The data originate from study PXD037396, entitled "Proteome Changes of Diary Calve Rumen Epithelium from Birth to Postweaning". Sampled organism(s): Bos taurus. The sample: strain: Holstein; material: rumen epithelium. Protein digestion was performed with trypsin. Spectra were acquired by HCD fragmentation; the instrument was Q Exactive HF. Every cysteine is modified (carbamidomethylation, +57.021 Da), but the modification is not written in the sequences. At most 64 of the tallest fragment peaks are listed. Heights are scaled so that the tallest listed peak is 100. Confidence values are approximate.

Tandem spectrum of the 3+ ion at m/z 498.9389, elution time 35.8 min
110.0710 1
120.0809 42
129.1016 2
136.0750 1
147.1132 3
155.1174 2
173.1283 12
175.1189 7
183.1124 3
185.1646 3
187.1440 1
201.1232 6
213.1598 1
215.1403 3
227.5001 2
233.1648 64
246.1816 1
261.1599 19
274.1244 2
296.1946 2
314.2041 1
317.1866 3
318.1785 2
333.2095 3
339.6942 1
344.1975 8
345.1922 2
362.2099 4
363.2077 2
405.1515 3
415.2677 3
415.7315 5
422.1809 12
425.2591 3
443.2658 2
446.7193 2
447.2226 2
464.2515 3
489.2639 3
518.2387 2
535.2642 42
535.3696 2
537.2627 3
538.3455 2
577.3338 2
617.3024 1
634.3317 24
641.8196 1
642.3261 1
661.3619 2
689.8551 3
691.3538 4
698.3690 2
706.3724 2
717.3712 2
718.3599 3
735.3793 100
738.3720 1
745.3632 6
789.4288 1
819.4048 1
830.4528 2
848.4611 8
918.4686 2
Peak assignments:
147.1132 → y1
246.1816 → y2
333.2095 → y3
464.2515 → y4
577.3338 → y5
706.3724 → y6
641.8196 → y10^2+
698.3690 → y11^2+
213.1598 → b2
661.3619 → b5
789.4288 → b6
918.4686 → b7
129.1016 → y1-H2O
447.2226 → y4-NH3
689.8551 → y11-NH3^2+
185.1646 → a2
136.0750 → immonium Y
642.3261 → y10^2+ iso1
Leading candidate: VLREYQELMSVK
Estimated confidence: good
PTMs: none
Chemical formula: C66H111N17O20S
Theoretical neutral mass: 1493.7912 Da
Precursor error: +2.5 ppm
Explained intensity: 8%
Protein match: KRT4 protein (KRT4, A4IFP2)
Stretches of unproven order: R3-Y5
Apparently also in the isolation window: FLTVLCSR/2 at m/z 498.27, with y1 175.1189, b2 261.1599, y3 422.1809, y4 535.2642, y5 634.3317, y6 735.3793, y7 848.4611